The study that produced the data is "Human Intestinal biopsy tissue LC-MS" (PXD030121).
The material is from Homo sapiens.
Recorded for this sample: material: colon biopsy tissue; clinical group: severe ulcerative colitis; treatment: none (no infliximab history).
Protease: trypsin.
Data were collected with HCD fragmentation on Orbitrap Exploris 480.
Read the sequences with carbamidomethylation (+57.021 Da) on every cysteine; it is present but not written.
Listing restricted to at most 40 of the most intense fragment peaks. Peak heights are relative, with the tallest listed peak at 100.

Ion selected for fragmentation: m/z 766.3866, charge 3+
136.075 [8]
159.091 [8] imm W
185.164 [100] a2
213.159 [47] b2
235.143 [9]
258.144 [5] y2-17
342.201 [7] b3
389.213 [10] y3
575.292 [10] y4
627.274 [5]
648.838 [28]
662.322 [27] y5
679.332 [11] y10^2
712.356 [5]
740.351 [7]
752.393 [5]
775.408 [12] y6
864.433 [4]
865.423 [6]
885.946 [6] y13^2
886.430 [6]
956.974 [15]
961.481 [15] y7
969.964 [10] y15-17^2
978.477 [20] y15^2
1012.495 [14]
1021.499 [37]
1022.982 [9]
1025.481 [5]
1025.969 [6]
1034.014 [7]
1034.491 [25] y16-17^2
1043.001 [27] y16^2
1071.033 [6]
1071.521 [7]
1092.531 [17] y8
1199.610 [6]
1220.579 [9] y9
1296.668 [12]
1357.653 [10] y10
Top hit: LVEGQEK[Carbamyl]LHQMWLSWNQK
Confidence: 85%
Not ruled out: none of these - 15%
Mods: carbamylation on K7; Precursor error: -1.9 ppm